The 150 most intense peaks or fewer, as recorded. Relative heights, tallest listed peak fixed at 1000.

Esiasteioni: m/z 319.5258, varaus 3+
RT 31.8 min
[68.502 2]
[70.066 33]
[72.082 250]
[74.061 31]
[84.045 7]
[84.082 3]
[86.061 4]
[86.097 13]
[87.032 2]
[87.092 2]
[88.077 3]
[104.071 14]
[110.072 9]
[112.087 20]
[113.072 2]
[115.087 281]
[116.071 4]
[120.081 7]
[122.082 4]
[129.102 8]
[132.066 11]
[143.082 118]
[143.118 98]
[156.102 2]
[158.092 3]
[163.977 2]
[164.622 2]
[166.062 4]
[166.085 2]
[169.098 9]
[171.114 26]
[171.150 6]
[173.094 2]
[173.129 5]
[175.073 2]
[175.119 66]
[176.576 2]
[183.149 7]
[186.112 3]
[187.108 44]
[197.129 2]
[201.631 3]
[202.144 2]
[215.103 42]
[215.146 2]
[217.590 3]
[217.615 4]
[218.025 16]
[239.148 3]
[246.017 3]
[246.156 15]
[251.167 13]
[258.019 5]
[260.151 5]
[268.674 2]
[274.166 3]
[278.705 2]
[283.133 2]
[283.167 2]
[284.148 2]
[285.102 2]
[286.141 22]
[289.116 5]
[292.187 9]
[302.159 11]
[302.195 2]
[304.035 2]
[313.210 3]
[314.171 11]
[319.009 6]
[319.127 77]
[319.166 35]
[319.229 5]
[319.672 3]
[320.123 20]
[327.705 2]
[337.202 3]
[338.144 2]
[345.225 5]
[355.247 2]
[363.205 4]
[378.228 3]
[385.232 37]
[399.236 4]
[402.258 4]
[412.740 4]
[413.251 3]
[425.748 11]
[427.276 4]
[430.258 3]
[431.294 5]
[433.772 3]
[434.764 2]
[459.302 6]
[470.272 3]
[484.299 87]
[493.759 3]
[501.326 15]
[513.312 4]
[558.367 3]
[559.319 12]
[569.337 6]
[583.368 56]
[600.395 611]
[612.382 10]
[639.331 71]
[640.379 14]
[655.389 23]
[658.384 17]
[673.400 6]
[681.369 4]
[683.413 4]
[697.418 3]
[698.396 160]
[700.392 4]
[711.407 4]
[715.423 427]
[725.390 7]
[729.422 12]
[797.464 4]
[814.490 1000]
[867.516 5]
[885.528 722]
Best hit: AAVDVVRAR (confidence 0.99)
Molecular formula: C40H73N15O12; Explained intensity: 86%; Cleavages seen: 8 of 8; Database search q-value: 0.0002; Protein match: Fanconi anemia core complex-associated protein 100 (FAAP100, Q0VG06); Protein positions: 741-749; Observed mass: 955.556 Da; Order taken from the database: none
Peak assignments: 72.082 Imm-V, 112.087 Imm-R-17, 115.087 a2, 143.082 b2, 143.118 internal-AV-28, 158.092 y1-17, 171.114 internal-AV, 175.119 y1, 187.108 internal-VD-28, 201.631 y3^2, 215.103 internal-VD, 246.156 y2, 251.167 y4^2, 286.141 internal-AVD, 292.187 y5-17^2, 314.171 internal-VDV, 355.247 internal-VVR, 385.232 y3-17, 399.236 y7-17^2, 402.258 y3, 470.272 internal-DVVR, 484.299 y4-17, 501.326 y4, 583.368 y5-17, 600.395 y5, 697.418 y6-18, 698.396 y6-17, 715.423 y6, 797.464 y7-17, 814.490 y7, 867.516 y8-18, 885.528 y8

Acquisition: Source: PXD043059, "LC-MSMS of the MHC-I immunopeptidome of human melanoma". Sampled organism(s): Homo sapiens. Conditions of this sample: extract: MHC class I immunoprecipitated peptides. Enzyme field: none; sample not digested. Run on orbitrap.